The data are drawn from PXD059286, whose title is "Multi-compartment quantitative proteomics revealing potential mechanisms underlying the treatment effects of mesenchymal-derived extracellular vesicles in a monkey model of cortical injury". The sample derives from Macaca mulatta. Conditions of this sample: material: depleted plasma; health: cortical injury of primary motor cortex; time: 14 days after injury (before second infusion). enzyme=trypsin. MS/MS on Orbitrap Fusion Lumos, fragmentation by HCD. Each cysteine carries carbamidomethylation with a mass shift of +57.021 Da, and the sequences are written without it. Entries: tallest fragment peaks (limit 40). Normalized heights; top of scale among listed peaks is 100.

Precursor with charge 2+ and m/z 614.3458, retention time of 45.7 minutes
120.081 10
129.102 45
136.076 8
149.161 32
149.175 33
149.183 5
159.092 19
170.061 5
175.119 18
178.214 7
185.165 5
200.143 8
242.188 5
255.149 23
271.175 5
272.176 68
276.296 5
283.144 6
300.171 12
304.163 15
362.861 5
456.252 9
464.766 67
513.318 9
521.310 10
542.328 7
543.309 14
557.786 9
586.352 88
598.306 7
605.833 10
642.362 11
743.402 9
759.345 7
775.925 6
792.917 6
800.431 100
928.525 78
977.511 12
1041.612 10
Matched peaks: {"y1 +R": 175.119, "y2 +P": 272.176, "y4 +QL": 513.318, "y5 +E": 642.362, "y6 +T": 743.402, "y7 +G": 800.431, "y8 +K": 928.525, "y8^2+": 464.766, "y9 +L": 1041.612, "y9^2+": 521.310, "b2 +WL": 300.171, "y2-17": 255.149, "y8-17^2+": 456.252, "parent-17^2+": 605.833, "internal-LK": 242.188, "immonium W": 159.092}
Proposed sequence: WLKGTEQLPR
ID confidence: 99%
Monoisotopic mass: 1226.6772 Da
Error: -0.1 ppm
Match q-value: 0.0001
Neutral mass: 1226.677 Da